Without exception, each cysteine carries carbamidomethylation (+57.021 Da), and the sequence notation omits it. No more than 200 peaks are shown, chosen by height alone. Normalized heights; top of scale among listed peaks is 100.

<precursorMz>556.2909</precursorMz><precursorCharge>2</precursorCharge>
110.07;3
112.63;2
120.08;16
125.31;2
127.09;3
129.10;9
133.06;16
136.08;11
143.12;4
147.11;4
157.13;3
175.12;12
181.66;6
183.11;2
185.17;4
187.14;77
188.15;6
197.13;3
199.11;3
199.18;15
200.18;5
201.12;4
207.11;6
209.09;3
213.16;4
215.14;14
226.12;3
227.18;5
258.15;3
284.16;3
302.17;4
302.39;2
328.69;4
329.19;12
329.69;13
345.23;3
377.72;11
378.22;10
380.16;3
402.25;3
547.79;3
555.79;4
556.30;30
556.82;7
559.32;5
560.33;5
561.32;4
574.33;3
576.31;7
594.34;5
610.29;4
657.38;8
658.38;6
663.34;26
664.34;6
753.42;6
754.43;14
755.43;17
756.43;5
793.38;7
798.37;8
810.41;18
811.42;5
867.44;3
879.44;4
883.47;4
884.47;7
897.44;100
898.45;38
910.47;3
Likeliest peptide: TISFSSSNLR
Assignment confidence: very strong, 99%
Error: +0.3 ppm | Intensity explained: 51% | Bonds covered: 6 of 9 | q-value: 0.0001 | Taxon: Mycobacterium tuberculosis | Observed mass: 1110.567 Da | Residues the ladder does not order: T1-I2, N8-L9
Ion assignments: 120.08: imm F, 175.12: y1+, 183.11: int(IS-H2O), 187.14: a2+, 188.15: a2+ isotope, 197.13: b2-H2O+, 201.12: int(IS), 215.14: b2+, 284.16: b3-H2O+, 302.17: b3+, 402.25: y3+, 576.31: y5+, 663.34: y6+, 793.38: y7-NH3+, 810.41: y7+, 879.44: y8-H2O+, 897.44: y8+, 898.45: y8+ isotope

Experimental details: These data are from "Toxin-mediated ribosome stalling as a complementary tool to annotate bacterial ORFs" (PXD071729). Taxon: Mycobacterium tuberculosis H37Rv. The digestion used trypsin. Instrument | Orbitrap Eclipse.